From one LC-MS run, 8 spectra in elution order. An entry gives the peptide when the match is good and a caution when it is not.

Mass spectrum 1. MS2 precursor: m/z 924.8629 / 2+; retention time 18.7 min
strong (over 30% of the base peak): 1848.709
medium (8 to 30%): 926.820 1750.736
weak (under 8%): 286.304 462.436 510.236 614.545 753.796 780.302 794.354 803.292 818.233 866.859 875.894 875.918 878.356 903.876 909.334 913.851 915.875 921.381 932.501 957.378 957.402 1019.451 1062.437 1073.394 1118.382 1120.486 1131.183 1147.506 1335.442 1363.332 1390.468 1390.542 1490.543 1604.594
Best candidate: S[Phospho]MSVDETDKSPC[Carbamidomethyl]EAGR [uncertain, 55%] or SMS[Phospho]VDETDKSPC[Carbamidomethyl]EAGR [outside chance, 20%]
Localization is not certain.
Peak labels for the leading candidate: 1019.451 (y9); 510.236 (y9^2); 1120.486 (y10 +T); 1073.394 (b9); 1062.437 (b10-98); 1848.709 (p)

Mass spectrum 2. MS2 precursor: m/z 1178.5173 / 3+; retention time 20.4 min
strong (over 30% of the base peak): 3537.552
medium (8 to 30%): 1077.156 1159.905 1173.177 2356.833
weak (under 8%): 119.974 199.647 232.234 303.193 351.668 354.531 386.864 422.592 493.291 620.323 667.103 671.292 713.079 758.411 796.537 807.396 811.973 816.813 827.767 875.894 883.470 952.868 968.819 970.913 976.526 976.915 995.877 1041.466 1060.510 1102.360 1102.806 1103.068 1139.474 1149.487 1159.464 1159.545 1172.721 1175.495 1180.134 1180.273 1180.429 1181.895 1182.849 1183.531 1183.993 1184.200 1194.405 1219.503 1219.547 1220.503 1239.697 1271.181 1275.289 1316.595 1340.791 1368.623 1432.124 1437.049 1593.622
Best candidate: unknown

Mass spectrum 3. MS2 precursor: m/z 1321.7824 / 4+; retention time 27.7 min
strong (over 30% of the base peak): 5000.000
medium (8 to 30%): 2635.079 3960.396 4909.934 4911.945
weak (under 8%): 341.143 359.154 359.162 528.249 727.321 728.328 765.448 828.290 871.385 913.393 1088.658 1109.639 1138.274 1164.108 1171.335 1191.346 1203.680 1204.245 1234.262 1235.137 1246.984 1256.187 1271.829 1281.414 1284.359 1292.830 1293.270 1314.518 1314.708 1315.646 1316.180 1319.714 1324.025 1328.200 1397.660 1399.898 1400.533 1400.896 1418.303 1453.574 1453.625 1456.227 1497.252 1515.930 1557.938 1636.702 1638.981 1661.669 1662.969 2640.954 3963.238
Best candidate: none found

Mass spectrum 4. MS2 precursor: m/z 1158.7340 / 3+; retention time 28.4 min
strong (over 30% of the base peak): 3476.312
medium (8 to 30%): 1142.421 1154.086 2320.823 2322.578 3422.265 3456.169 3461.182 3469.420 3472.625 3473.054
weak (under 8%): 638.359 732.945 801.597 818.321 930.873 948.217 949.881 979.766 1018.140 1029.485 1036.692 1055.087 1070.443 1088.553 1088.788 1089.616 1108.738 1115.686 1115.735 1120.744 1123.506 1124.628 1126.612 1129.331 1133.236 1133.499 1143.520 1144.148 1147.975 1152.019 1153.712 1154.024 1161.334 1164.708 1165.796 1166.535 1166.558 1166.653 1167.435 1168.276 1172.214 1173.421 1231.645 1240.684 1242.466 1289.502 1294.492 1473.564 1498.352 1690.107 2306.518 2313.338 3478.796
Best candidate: unassigned

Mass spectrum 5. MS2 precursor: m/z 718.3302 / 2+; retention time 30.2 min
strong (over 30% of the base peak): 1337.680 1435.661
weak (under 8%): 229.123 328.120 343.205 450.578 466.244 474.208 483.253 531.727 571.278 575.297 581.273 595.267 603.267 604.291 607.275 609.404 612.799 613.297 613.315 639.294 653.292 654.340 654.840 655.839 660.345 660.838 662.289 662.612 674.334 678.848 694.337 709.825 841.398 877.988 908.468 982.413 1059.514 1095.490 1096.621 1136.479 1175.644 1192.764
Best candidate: unknown

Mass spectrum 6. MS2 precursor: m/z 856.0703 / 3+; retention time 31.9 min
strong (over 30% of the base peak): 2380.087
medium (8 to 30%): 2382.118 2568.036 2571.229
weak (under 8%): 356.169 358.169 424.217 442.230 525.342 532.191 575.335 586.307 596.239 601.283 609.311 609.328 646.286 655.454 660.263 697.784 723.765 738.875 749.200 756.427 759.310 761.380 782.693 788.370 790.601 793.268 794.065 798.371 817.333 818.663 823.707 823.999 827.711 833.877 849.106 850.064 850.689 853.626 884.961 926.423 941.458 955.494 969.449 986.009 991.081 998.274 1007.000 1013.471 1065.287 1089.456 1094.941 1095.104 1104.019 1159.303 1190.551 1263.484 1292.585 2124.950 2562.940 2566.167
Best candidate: unidentified

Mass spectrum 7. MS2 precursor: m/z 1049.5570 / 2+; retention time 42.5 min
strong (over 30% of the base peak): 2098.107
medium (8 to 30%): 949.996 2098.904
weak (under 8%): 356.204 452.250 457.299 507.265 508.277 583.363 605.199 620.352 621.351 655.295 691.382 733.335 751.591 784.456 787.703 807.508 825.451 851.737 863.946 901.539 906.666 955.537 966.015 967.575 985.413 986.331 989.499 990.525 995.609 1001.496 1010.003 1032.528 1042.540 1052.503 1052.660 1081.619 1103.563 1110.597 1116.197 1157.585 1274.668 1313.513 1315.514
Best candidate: none found

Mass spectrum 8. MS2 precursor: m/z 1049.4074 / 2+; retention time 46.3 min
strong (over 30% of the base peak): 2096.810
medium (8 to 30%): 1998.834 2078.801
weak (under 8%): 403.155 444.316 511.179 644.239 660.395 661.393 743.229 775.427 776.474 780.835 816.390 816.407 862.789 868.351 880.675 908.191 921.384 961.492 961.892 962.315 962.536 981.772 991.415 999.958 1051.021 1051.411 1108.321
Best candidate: S[Phospho]NQISQC[Carbamidomethyl]ES[Phospho]EDLGITEK [outside chance, 25%] or SNQIS[Phospho]QC[Carbamidomethyl]ES[Phospho]EDLGITEK [outside chance, 20%] or S[Phospho]NQIS[Phospho]QC[Carbamidomethyl]ESEDLGITEK [outside chance, 15%]
Localization is not certain.
Peak labels for the leading candidate: 660.395 (y6); 775.427 (y7 +D)

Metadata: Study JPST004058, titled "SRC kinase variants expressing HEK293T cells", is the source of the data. Organism of origin: Homo sapiens. Experimental condition: strain: HEK293T; material: cell lysate; extract: TiO2 phosphopeptide enrichment; genotype: GFP only (control). The sample was digested using trypsin.